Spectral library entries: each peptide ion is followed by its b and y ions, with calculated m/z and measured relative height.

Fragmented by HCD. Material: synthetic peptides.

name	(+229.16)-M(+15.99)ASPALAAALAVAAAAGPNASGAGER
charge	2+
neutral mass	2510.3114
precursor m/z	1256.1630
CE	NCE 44
|| mass/charge || Intensity || label ||
|| 175.119 || 100 || y1 ||
|| 304.162 || 9 || y2 ||
|| 361.183 || 17 || y3 ||
|| 377.206 || 67 || b1 ||
|| 432.220 || 20 || y4 ||
|| 448.243 || 33 || b2 ||
|| 489.242 || 37 || y5 ||
|| 535.275 || 38 || b3 ||
|| 576.274 || 31 || y6 ||
|| 647.311 || 35 || y7 ||
|| 703.365 || 23 || b5 ||
|| 761.354 || 6 || y8 ||
|| 816.449 || 15 || b6 ||
|| 858.406 || 38 || y9 ||
|| 887.486 || 12 || b7 ||
|| 915.428 || 52 || y10 ||
|| 958.523 || 9 || b8 ||
|| 986.465 || 36 || y11 ||
|| 1029.560 || 8 || b9 ||
|| 1057.502 || 35 || y12 ||
|| 1128.539 || 35 || y13 ||
|| 1199.576 || 55 || y14 ||
|| 1298.645 || 35 || y15 ||
|| 1369.682 || 49 || y16 ||
|| 1482.766 || 32 || y17 ||
|| 1553.803 || 28 || y18 ||
|| 1624.840 || 31 || y19 ||
|| 1695.877 || 36 || y20 ||
|| 1808.961 || 12 || y21 ||
|| 1879.998 || 5 || y22 ||
|| 1977.051 || 29 || y23 ||
END

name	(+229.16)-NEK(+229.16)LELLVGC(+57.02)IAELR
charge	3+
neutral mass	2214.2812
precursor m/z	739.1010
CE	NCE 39
|| mass/charge || Intensity || label ||
|| 175.119 || 33 || y1 ||
|| 288.203 || 63 || y2 ||
|| 344.213 || 8 || b1 ||
|| 415.760 || 14 || b3^2+ ||
|| 417.246 || 3 || y3 ||
|| 472.302 || 16 || b4^2+ ||
|| 473.256 || 11 || b2 ||
|| 488.283 || 8 || y4 ||
|| 536.824 || 100 || b5^2+ ||
|| 593.366 || 79 || b6^2+ ||
|| 601.367 || 7 || y5 ||
|| 649.908 || 76 || b7^2+ ||
|| 699.442 || 36 || b8^2+ ||
|| 727.953 || 17 || b9^2+ ||
|| 761.397 || 6 || y6 ||
|| 807.968 || 25 || b10^2+ ||
|| 818.419 || 36 || y7 ||
|| 864.510 || 7 || b11^2+ ||
|| 872.024 || 6 || y13^2+ ||
|| 900.029 || 10 || b12^2+ ||
|| 917.487 || 23 || y8 ||
|| 936.545 || 4 || y14^2+ ||
|| 943.598 || 1 || b4 ||
|| 964.550 || 10 || b13^2+ ||
|| 1021.092 || 7 || b14^2+ ||
|| 1030.571 || 51 || y9 ||
|| 1072.640 || 3 || b5 ||
|| 1143.655 || 11 || y10 ||
|| 1185.724 || 2 || b6 ||
|| 1272.698 || 5 || y11 ||
|| 1298.808 || 2 || b7 ||
|| 1385.782 || 3 || y12 ||
END

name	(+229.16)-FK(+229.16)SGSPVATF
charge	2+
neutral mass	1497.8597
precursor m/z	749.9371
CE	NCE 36
|| mass/charge || Intensity || label ||
|| 166.086 || 15 || y1 ||
|| 267.134 || 14 || y2 ||
|| 377.239 || 9 || b1 ||
|| 483.295 || 90 || b5^2+ ||
|| 531.821 || 17 || b6^2+ ||
|| 534.292 || 3 || y5 ||
|| 581.355 || 100 || b7^2+ ||
|| 616.874 || 59 || b8^2+ ||
|| 667.398 || 12 || b9^2+ ||
|| 734.497 || 6 || b2 ||
|| 821.529 || 5 || b3 ||
|| 878.550 || 10 || b4 ||
|| 965.582 || 29 || b5 ||
|| 1161.703 || 14 || b7 ||
|| 1232.740 || 7 || b8 ||
END

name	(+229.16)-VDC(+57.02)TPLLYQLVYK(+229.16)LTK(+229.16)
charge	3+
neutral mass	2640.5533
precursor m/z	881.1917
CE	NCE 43
|| mass/charge || Intensity || label ||
|| 329.239 || 30 || b1 ||
|| 376.276 || 37 || y1 ||
|| 444.266 || 80 || b2 ||
|| 474.336 || 5 || y4^2+ ||
|| 477.323 || 36 || y2 ||
|| 555.868 || 9 || y5^2+ ||
|| 590.407 || 37 || y3 ||
|| 604.296 || 45 || b3 ||
|| 605.402 || 5 || y6^2+ ||
|| 661.944 || 4 || y7^2+ ||
|| 705.344 || 100 || b4 ||
|| 725.974 || 1 || y8^2+ ||
|| 802.397 || 8 || b5 ||
|| 807.505 || 2 || y9^2+ ||
|| 864.047 || 1 || y10^2+ ||
|| 915.481 || 92 || b6 ||
|| 947.665 || 17 || y4 ||
|| 969.116 || 2 || y12^2+ ||
|| 1026.584 || 2 || b13^2+ ||
|| 1028.565 || 57 || b7 ||
|| 1110.729 || 27 || y5 ||
|| 1191.628 || 18 || b8 ||
|| 1209.797 || 11 || y6 ||
|| 1319.687 || 14 || b9 ||
|| 1322.881 || 8 || y7 ||
|| 1432.771 || 5 || b10 ||
|| 1450.940 || 4 || y8 ||
|| 1531.839 || 4 || b11 ||
|| 1614.003 || 4 || y9 ||
|| 1727.087 || 1 || y10 ||
END

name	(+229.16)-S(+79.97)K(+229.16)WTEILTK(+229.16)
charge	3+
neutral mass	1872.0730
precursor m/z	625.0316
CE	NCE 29
|| mass/charge || Intensity || label ||
|| 376.276 || 32 || y1 ||
|| 377.717 || 26 || b2^2+ ||
|| 397.169 || 17 || b1 ||
|| 416.771 || 5 || y5^2+ ||
|| 470.757 || 45 || b3^2+ ||
|| 477.323 || 79 || y2 ||
|| 521.280 || 14 || b4^2+ ||
|| 585.802 || 73 || b5^2+ ||
|| 590.407 || 87 || y3 ||
|| 642.344 || 100 || b6^2+ ||
|| 698.886 || 58 || b7^2+ ||
|| 703.492 || 50 || y4 ||
|| 738.963 || 47 || y8^2+ ||
|| 749.410 || 7 || b8^2+ ||
|| 832.534 || 30 || y5 ||
|| 933.582 || 16 || y6 ||
|| 1119.661 || 9 || y7 ||
END

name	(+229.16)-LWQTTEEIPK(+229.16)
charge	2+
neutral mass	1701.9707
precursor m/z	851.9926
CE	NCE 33
|| mass/charge || Intensity || label ||
|| 343.254 || 37 || b1 ||
|| 376.276 || 10 || y1 ||
|| 473.328 || 100 || y2 ||
|| 529.334 || 17 || b2 ||
|| 586.413 || 13 || y3 ||
|| 657.392 || 17 || b3 ||
|| 715.455 || 8 || y4 ||
|| 758.440 || 9 || b4 ||
|| 844.498 || 10 || y5 ||
|| 859.488 || 5 || b5 ||
|| 945.545 || 8 || y6 ||
|| 988.530 || 8 || b6 ||
|| 1046.593 || 10 || y7 ||
|| 1117.573 || 24 || b7 ||
|| 1174.652 || 6 || y8 ||
|| 1230.657 || 21 || b8 ||
|| 1360.731 || 8 || y9 ||
END

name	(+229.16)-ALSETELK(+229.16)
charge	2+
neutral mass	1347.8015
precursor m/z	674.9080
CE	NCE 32
|| mass/charge || Intensity || label ||
|| 301.207 || 100 || b1 ||
|| 376.276 || 76 || y1 ||
|| 414.291 || 78 || b2 ||
|| 489.360 || 66 || y2 ||
|| 501.323 || 31 || b3 ||
|| 618.402 || 26 || y3 ||
|| 630.366 || 55 || b4 ||
|| 719.450 || 58 || y4 ||
|| 731.414 || 25 || b5 ||
|| 848.493 || 31 || y5 ||
|| 860.456 || 75 || b6 ||
|| 935.525 || 87 || y6 ||
|| 973.540 || 45 || b7 ||
|| 1048.609 || 63 || y7 ||
END

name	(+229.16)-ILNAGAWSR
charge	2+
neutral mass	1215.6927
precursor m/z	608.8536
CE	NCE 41
|| mass/charge || Intensity || label ||
|| 175.119 || 98 || y1 ||
|| 262.151 || 16 || y2 ||
|| 343.254 || 90 || b1 ||
|| 448.230 || 11 || y3 ||
|| 456.338 || 42 || b2 ||
|| 519.267 || 7 || y4 ||
|| 570.381 || 63 || b3 ||
|| 576.289 || 16 || y5 ||
|| 641.418 || 29 || b4 ||
|| 647.326 || 23 || y6 ||
|| 698.440 || 100 || b5 ||
|| 761.369 || 32 || y7 ||
|| 769.477 || 69 || b6 ||
|| 874.453 || 66 || y8 ||
|| 955.556 || 5 || b7 ||
END

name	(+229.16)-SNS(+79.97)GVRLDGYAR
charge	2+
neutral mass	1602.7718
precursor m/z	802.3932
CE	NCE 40
|| mass/charge || Intensity || label ||
|| 175.119 || 60 || y1 ||
|| 246.156 || 6 || y2 ||
|| 317.202 || 18 || b1 ||
|| 431.245 || 15 || b2 ||
|| 466.241 || 100 || y4 ||
|| 503.775 || 6 || y9^2+ ||
|| 581.268 || 7 || y5 ||
|| 694.352 || 8 || y6 ||
|| 850.453 || 4 || y7 ||
END

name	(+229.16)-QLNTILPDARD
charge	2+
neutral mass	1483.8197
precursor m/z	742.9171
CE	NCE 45
|| mass/charge || Intensity || label ||
|| 290.146 || 5 || y2 ||
|| 358.229 || 50 || b1 ||
|| 361.183 || 100 || y3 ||
|| 471.313 || 15 || b2 ||
|| 476.210 || 2 || y4 ||
|| 573.263 || 7 || y5 ||
|| 585.356 || 28 || b3 ||
|| 686.403 || 32 || b4 ||
|| 799.488 || 11 || b5 ||
|| 900.479 || 2 || y8 ||
|| 912.572 || 3 || b6 ||
|| 1014.521 || 2 || y9 ||
|| 1127.605 || 2 || y10 ||
END